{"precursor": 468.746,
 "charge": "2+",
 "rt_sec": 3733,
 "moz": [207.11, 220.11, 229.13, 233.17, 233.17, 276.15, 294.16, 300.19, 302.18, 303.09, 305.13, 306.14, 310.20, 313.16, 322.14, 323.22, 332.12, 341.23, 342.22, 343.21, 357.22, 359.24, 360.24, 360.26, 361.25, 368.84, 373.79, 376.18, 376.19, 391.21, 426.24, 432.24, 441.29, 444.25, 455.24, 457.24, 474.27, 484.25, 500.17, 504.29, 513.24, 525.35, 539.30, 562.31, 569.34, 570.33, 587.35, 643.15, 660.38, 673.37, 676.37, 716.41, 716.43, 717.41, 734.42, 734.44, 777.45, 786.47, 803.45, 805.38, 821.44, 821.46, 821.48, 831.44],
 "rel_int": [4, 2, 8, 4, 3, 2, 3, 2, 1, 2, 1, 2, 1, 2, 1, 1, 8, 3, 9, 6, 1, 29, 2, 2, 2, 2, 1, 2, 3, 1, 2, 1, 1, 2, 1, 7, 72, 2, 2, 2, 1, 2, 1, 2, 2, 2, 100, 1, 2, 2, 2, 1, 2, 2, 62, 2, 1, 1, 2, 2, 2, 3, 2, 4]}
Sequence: DSFLDLAR
Assignment confidence: 99%
PTMs: none | Chemical formula: C41H65N11O14 | Bond coverage: 5 of 7 | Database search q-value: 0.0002 | Specificity: one end was not made by the enzyme
Identified fragments: 229.13 (y_2-NH3); 322.14 (a_3); 332.12 (b_3-H2O); 341.23 (y_3-H2O); 342.22 (y_3-NH3); 359.24 (y_3); 457.24 (y_4-NH3); 474.27 (y_4); 569.34 (y_5-H2O); 570.33 (y_5-NH3); 587.35 (y_5); 716.41 (y_6-H2O); 734.42 (y_6); 803.45 (y_7-H2O); 821.44 (y_7)

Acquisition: Sample species: Homo sapiens. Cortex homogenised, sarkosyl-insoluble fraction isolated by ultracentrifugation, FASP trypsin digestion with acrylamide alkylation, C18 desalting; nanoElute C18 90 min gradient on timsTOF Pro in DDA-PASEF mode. Recorded for this sample: material: cerebral cortex; clinical group: Alzheimer disease; extract: sarkosyl-insoluble fraction. Digestion was done with trypsin. MS instrument: timsTOF Pro.